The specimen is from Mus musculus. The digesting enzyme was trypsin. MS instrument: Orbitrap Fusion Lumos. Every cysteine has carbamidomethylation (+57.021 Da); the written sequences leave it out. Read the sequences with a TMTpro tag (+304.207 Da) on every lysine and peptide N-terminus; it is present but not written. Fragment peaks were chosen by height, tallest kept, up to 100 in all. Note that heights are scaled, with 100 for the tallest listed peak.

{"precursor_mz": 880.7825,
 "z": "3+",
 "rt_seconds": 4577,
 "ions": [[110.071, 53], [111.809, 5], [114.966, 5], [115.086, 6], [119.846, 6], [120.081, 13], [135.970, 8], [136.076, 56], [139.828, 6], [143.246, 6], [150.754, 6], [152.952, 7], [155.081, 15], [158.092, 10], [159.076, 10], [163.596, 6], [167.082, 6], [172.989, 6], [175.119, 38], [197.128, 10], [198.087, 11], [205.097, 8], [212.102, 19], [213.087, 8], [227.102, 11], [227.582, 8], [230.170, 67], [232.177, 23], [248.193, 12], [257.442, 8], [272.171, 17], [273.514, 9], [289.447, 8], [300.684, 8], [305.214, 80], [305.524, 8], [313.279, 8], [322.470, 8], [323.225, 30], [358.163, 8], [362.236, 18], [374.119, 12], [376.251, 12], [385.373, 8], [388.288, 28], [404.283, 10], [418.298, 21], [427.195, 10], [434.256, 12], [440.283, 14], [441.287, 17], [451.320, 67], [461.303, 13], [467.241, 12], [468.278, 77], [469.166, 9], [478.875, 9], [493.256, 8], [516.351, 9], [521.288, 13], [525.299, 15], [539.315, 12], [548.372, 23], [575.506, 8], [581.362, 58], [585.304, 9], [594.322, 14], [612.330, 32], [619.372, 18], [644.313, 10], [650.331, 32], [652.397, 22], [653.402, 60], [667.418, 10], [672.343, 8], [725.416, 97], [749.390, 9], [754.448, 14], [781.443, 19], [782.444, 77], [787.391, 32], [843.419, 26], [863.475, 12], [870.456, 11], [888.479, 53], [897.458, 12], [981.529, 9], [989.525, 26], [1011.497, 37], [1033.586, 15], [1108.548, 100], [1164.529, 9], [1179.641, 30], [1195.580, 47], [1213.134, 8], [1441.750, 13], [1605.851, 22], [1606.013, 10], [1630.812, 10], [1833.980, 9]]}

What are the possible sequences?
- GYSLYTGGTGALSPGGPQAQNSPR, probability 99%

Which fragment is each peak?
| m/z | ion |
|---|---|
| 136.08 | imm(Y) |
| 158.09 | y1-NH3 |
| 175.12 | y1 |
| 212.10 | PGG internal |
| 272.17 | y2 |
| 305.21 | cleaved tag |
| 362.24 | b1 |
| 427.20 | QNSP internal |
| 525.30 | b2 |
| 594.32 | b3-H2O |
| 612.33 | b3 |
| 672.34 | y6 |
| 725.42 | b4 |
| 888.48 | b5 |
| 897.46 | y8 |
| 989.53 | b6 |
| 1011.50 | y10 |
| 1108.55 | y11 |
| 1195.58 | y12 |

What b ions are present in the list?
b1, b2, b3, b4, b5 and b6.

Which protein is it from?
EMILIN-1 (Emilin1, Q99K41), residues 28 to 51.

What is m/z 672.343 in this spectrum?
The peak at m/z 672.343 is the ion y6, which here means the last 6 residues (AQNSPR), charge 1+.

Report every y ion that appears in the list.
y1, y2, y6, y8, y10, y11 and y12.